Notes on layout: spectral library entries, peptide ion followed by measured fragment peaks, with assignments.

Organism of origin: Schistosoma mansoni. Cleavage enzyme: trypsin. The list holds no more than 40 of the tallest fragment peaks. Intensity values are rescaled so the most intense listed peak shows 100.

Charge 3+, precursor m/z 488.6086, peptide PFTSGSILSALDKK
110.071[10],
120.081[100] (imm. F),
129.102[44] (y1-H2O+),
130.086[11] (y1-NH3+),
136.076[8],
143.118[9],
147.113[17] (y1+),
159.076[6] (int(SA)),
159.091[6],
173.128[19] (int(SI-CO)),
175.119[7],
189.087[7] (int(TS)),
191.117[45],
201.123[8] (int(SI)),
203.085[8],
217.133[19] (a2+),
219.112[17],
226.118[10],
245.128[12] (b2+),
260.196[8],
275.207[22] (y2+),
280.165[7],
298.176[6],
328.165[6] (b3-H2O+),
343.208[7],
346.175[9] (b3+),
390.234[8] (y3+),
444.281[46] (y8++),
503.319[8] (y4+),
557.364[7],
559.249[16] (b6-H2O+),
574.354[8] (y5+),
577.261[10] (b6+),
630.282[14],
661.389[27] (y6+),
672.333[6] (b7-H2O+),
688.405[7],
701.320[12],
759.444[14],
774.471[10] (y7+)
Match probability: 0.99